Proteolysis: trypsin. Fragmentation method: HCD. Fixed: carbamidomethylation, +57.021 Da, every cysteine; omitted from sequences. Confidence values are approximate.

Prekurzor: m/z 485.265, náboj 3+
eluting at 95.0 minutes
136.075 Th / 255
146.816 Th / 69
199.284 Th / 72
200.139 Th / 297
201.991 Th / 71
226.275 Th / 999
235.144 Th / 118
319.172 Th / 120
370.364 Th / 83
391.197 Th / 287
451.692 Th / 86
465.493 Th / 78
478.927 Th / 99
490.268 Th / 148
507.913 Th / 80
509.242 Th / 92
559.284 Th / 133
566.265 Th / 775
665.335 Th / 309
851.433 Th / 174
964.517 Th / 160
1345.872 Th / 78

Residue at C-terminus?
Arginine, written R.

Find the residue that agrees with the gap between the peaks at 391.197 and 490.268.
The two peaks differ by 99.071; this matches valine (V), residue mass 99.068.

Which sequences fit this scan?
NLYVISVVGW[Trp->Kynurenin]GSR (0.90)

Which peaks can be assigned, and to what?
319.172 -> y3; 509.242 -> y4; 566.265 -> y5; 665.335 -> y6; 851.433 -> y8; 964.517 -> y9; 391.197 -> b3; 490.268 -> b4; 200.139 -> a2; 136.075 -> imm(Y)